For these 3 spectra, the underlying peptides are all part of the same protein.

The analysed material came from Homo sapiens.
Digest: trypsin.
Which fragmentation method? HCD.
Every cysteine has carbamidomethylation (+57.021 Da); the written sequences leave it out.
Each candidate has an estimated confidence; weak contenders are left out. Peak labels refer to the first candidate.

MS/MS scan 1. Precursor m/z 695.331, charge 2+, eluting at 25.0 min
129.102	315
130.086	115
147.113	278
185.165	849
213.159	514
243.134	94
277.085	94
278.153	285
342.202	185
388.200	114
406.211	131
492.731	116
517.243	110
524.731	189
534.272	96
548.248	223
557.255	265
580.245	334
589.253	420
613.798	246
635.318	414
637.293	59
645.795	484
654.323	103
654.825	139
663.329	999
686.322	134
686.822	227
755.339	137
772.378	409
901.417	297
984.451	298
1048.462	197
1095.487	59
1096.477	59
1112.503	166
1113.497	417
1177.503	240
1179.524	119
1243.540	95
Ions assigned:
- precursor-CH4SO++, 663.33
- a2, 185.17
- b2, 213.16
- y10++, 645.80
- y9++, 589.25
- y9-CH4SO, 1113.50
- y5, 635.32
- y6, 772.38
- y9-H2O++, 580.25
- y1-H2O, 129.10
- b8, 984.45
- y7, 901.42
- y2, 278.15
- y1, 147.11
- y9-CH4SO++, 557.26
- y10-CH4SO++, 613.80
- y9, 1177.50
- precursor-NH3++, 686.82
- b9-NH3++, 548.25
- y8, 1048.46
- y8++, 524.73
- b3, 342.20
- b9, 1112.50
- b6, 755.34
- precursor-H2O++, 686.32
- y3, 406.21
- b8++, 492.73
- y1-NH3, 130.09
- y3-H2O, 388.20
- y4-NH3, 517.24
- y4, 534.27
- b10, 1243.54
- internal EM(+15.99), 277.09
- internal LE, 243.13
- b9-NH3, 1095.49
Candidate sequences:
* VLEM(+15.99)EHTQQMK	0.99

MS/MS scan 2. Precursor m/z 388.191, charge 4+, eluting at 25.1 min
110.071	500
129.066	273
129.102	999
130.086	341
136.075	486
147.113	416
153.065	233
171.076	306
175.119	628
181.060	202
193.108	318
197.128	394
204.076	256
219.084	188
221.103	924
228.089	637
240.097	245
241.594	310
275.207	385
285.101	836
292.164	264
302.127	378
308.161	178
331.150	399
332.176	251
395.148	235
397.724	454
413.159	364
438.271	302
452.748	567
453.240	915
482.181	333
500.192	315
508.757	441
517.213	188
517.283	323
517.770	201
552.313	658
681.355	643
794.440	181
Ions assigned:
- y1-H2O, 129.10
- b2-CH4SO, 221.10
- y7-NH3++, 453.24
- b2, 285.10
- y4, 552.31
- y5, 681.36
- y7-H2O++, 452.75
- Imm-H, 110.07
- Imm-Y, 136.08
- y6++, 397.72
- y1, 147.11
- y2, 275.21
- b3, 413.16
- y1-NH3, 130.09
- b4-H2O, 482.18
- b4, 500.19
- b4-H2O++, 241.59
- y3, 438.27
- internal YK, 292.16
- y5-H2O++, 332.18
- b3-H2O, 395.15
- y6, 794.44
Candidate sequences:
* HM(+15.99)QSQQLENYKK	0.99

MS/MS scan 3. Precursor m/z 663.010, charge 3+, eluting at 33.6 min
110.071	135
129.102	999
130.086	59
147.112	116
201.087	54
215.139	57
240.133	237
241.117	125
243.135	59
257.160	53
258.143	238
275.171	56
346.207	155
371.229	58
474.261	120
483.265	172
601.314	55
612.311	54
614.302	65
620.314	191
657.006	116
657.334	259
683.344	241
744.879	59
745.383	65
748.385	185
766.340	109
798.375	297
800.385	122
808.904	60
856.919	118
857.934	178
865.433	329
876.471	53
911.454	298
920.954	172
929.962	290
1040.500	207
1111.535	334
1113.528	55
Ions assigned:
- y1-H2O, 129.10
- y10, 1111.54
- y15++, 865.43
- y8, 911.45
- y7, 798.38
- y16++, 929.96
- precursor-NH3+++, 657.33
- y6, 683.34
- b2, 258.14
- b2-H2O, 240.13
- y9, 1040.50
- y11++, 620.31
- b6, 748.39
- b16++, 920.95
- y4, 483.27
- y3, 346.21
- Imm-H, 110.07
- b2-NH3, 241.12
- y14-NH3++, 800.39
- b8++, 474.26
- b15++, 856.92
- precursor-H2O+++, 657.01
- y1, 147.11
- y14++, 808.90
- y1-NH3, 130.09
- internal EL, 243.14
- b3, 371.23
- internal EL-CO, 215.14
- y2, 275.17
- b5, 601.31
- y5, 612.31
- internal AE, 201.09
- b7, 876.47
- y2-H2O, 257.16
Candidate sequences:
* KELETFKAELDAEHAQK	0.99

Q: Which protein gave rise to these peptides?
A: Dysbindin (DTNBP1, Q96EV8).

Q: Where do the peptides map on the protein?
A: HMQSQQLENYKK (149-160), KELETFKAELDAEHAQK (164-180), VLEMEHTQQMK (181-191).

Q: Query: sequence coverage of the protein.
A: 11% of the protein: 40 of 351 residues.